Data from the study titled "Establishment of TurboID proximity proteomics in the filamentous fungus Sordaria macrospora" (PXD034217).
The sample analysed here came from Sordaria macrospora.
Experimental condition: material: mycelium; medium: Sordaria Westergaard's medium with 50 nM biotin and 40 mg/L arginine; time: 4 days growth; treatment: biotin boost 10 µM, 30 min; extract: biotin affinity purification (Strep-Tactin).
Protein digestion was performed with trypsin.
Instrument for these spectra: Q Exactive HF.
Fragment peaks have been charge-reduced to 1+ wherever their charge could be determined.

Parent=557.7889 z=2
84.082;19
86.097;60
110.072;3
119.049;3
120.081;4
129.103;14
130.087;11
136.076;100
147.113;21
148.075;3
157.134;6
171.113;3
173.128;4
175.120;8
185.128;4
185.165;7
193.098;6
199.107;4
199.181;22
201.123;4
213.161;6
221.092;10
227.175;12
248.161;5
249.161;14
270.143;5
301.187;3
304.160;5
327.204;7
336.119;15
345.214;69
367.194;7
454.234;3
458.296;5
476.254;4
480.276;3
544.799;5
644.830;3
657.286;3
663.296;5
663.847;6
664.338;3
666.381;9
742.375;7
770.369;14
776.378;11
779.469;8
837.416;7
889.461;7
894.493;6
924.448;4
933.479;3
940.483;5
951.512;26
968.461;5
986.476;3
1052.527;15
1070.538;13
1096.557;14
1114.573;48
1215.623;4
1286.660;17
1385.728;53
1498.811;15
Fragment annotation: -
Peptide call: not identified
Measured neutral mass: 1113.563 Da